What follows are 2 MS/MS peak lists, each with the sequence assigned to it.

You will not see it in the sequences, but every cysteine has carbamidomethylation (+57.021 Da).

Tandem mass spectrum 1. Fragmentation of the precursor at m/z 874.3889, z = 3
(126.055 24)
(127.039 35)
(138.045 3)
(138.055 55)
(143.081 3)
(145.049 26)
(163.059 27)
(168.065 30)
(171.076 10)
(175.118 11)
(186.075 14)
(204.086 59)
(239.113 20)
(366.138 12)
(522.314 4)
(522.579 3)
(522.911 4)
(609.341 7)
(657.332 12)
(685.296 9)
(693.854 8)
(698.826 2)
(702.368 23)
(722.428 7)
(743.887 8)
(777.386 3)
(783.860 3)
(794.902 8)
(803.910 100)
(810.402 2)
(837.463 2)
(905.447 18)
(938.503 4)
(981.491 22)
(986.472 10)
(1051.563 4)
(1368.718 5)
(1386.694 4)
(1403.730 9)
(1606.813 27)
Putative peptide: THN[Glycan:HexNAc2Hex5]LTDLSPHLR at M+1 (confidence 0.90)
Peaks accounted for: 803.910 (Y1²⁺), 204.086 (HexNAc oxonium), 138.055 (HexNAc fragment oxonium), 168.065 (HexNAc-2H2O oxonium), 1606.813 (Y1), 702.368 (Y0²⁺), 239.113 (b2), 905.447 (Y2²⁺), 186.075 (HexNAc-H2O oxonium), 366.138 (HexHexNAc oxonium), 175.118 (y1), 986.472 (Y3²⁺), 1403.730 (Y0), 722.428 (y6), 609.341 (y5), 522.314 (y4), 938.503 (y8), 777.386 (b7-H2O), 837.463 (y7)

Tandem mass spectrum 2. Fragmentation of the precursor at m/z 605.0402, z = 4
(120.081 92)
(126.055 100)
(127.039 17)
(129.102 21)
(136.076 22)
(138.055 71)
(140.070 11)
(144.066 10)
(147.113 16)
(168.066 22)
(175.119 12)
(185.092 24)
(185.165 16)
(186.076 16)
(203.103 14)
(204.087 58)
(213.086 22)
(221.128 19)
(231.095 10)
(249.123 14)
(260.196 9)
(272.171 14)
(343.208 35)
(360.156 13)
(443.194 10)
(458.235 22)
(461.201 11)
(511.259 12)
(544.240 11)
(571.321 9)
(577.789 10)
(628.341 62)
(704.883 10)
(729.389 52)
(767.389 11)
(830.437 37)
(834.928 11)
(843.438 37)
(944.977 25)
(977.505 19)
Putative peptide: YN[Glycan:HexNAc2Hex2]TSTLHHDIMLLK at M+1 (confidence 0.90)
Peaks accounted for: 138.055 (HexNAc fragment oxonium), 204.087 (HexNAc oxonium), 843.438 (Y0²⁺), 944.977 (Y1²⁺), 168.066 (HexNAc-2H2O oxonium), 136.076 (immonium Y), 129.102 (y1-H2O), 147.113 (y1), 186.076 (HexNAc-H2O oxonium), 360.156 (int(DIM)), 704.883 (y12²⁺), 144.066 (HexNAc fragment oxonium), 260.196 (y2)

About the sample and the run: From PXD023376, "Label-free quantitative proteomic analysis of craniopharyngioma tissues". The sample originates from Homo sapiens. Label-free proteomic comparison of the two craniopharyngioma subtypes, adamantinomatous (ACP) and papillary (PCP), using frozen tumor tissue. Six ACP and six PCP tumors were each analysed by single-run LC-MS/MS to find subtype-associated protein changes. Digestion enzyme: trypsin. Fragmentation: HCD; instrument: Q Exactive Plus.